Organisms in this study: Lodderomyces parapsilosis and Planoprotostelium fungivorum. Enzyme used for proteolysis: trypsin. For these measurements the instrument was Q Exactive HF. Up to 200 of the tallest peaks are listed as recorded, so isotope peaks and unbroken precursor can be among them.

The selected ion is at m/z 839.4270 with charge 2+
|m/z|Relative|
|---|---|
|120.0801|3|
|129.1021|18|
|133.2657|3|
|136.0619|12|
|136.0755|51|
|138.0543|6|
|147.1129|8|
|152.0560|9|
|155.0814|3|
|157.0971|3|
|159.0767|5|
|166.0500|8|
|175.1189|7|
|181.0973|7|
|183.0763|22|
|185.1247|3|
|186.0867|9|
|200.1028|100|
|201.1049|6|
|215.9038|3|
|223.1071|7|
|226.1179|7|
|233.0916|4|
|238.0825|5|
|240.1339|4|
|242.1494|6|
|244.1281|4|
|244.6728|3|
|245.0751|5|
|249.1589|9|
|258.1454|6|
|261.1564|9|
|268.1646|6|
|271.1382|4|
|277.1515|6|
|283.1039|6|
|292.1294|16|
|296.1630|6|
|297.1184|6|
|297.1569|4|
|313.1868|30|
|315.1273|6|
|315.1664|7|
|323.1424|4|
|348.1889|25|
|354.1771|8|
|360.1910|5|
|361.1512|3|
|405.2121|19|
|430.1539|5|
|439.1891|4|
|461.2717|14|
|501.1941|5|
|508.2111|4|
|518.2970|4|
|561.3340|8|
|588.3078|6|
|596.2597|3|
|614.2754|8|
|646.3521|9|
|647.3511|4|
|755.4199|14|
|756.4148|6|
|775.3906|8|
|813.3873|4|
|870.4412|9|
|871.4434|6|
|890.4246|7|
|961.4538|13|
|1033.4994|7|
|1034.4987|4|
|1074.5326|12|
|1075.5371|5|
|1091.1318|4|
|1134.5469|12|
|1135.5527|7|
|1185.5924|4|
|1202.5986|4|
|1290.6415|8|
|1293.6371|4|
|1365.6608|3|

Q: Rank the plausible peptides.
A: AQIYQLADEGQISNK (confident)

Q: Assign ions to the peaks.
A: 129.1021 y_1-H2O, 136.0755 Imm-Y, 147.1129 y_1, 183.0763 b_2-NH3, 186.0867 int. GQ, 200.1028 b_2, 201.1049 b_2 M+1, 242.1494 int. QI, 244.1281 y_2-NH3, 245.0751 int. DE, 261.1564 y_2, 292.1294 int. YQ, 296.1630 b_3-NH3, 297.1184 int. EGQ-H2O, 297.1569 int. ISN-H2O, 313.1868 b_3, 315.1273 int. EGQ, 315.1664 int. ISN, 348.1889 y_3, 405.2121 int. QIY, 430.1539 int. DEGQ, 461.2717 y_4, 518.2970 int. IYQL, 646.3521 y_6, 647.3511 y_6 M+1, 775.3906 y_7, 890.4246 y_8, 961.4538 y_9, 1074.5326 y_10, 1075.5371 y_10 M+1, 1202.5986 y_11, 1365.6608 y_12

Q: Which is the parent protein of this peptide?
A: Aspartic proteinase-like protein 2 isoform 2 (PROFUN_13095, A0A2P6N5B4, Planoprotostelium fungivorum), residues 219 to 233.

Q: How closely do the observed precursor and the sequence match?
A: Referenced to the computed m/z of 839.4258, the error is +1.5 ppm.

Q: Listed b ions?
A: b2 and b3.

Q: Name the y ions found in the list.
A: y1, y2, y3, y4, y6, y7, y8, y9, y10, y11 and y12.